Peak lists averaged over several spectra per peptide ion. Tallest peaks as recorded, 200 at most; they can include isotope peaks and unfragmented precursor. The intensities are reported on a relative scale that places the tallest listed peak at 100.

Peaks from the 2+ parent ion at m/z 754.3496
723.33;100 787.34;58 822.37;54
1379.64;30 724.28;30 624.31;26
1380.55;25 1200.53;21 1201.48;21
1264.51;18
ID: KDNTYVYM(ox)C(cam)GLK (confidence 0.90)
Modifications: oxidation on M8 and carbamidomethylation on C9
Order not shown by the fragments: N3-V6, M8-K12
Explained peaks: y6 787.34; y11 1379.64; y5 624.31; y11 iso1 1380.55; y10 1264.51

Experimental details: Organism(s): Zea mays. MS2 fragmentation method: HCD. Expect fragment mass errors of up to 0.5 m/z.